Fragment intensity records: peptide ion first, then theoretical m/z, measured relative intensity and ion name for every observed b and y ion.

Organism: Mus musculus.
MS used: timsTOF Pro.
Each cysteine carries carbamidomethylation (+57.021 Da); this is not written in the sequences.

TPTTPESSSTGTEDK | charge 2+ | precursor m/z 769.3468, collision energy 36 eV
300.155 35 b_3
391.182 11 y_3
401.203 100 b_4
492.230 13 y_4
549.251 36 y_5
627.298 29 b_6
650.299 30 y_6
714.330 11 b_7
737.331 25 y_7
801.362 33 b_8
824.363 38 y_8
888.395 21 b_9
911.395 40 y_9
989.442 23 b_10
1040.438 36 y_10
1046.464 39 b_11

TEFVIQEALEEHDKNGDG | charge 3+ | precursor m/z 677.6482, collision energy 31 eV
378.166 65 b_3
477.234 43 b_4
590.318 10 b_5
657.284 100 y_12^2
721.313 58 y_13^2
777.855 92 y_14^2
827.389 53 y_15^2
900.924 91 y_16^2

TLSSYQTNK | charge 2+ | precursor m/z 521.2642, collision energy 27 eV
302.171 100 b_3
362.203 27 y_3
389.203 22 b_4
490.262 18 y_4
653.325 27 y_5
740.357 52 y_6
827.389 92 y_7
895.416 64 b_8

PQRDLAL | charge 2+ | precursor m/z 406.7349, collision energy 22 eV
382.220 26 b_3
497.247 62 b_4
587.351 38 y_5
610.331 42 b_5
681.368 100 b_6
715.410 41 y_6

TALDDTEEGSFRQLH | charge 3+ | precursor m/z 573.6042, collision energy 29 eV
401.203 15 b_4
487.246 72 y_8^2
551.767 41 y_9^2
553.320 24 y_4
602.291 32 y_10^2
659.805 32 y_11^2
700.389 28 y_5
717.318 42 y_12^2
725.826 28 b_13^2
773.860 100 y_13^2
787.421 46 y_6
809.379 46 y_14^2
844.442 58 y_7
973.485 50 y_8
1102.528 34 y_9

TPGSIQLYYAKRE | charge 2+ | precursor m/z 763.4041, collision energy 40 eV
432.257 45 y_3
456.245 50 b_5
584.304 28 b_6
666.357 16 y_5
829.420 19 y_6
942.504 20 y_7
1023.515 37 b_9
1070.563 100 y_8

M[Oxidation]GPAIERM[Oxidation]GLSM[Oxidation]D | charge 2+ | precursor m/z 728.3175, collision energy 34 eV
302.117 42 b_3
368.112 100 y_3
373.154 56 b_4
481.196 43 y_4
486.238 41 b_5
538.218 34 y_5
615.281 71 b_6
685.253 34 y_6
771.382 30 b_7
841.354 31 y_7
918.417 70 b_8
970.397 89 y_8
975.439 47 b_9
1083.481 24 y_9
1088.523 41 b_10

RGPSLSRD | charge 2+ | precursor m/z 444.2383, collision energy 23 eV
398.215 39 b_4
490.262 100 y_4
511.299 73 b_5
577.294 78 y_5
598.331 63 b_6
674.347 84 y_6
731.368 84 y_7

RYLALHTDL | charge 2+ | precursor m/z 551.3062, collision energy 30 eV
348.177 61 y_3
433.256 19 b_3
485.235 10 y_4
504.293 84 b_4
598.320 71 y_5
617.377 100 b_5
669.357 53 y_6
754.436 69 b_6
855.484 25 b_7
945.504 22 y_8
970.510 27 b_8

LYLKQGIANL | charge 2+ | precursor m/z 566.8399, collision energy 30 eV
317.182 57 y_3
390.239 23 b_3
430.266 37 y_4
487.287 65 y_5
518.334 60 b_4
615.346 39 y_6
646.392 19 b_5
703.414 53 b_6
743.441 35 y_7
816.498 64 b_7
856.525 100 y_8
887.535 41 b_8
1001.578 19 b_9
1019.588 30 y_9

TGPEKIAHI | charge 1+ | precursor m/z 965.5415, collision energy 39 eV
453.282 93 y_4
513.267 53 b_5
581.377 79 y_5
626.351 72 b_6
697.388 100 b_7
834.447 31 b_8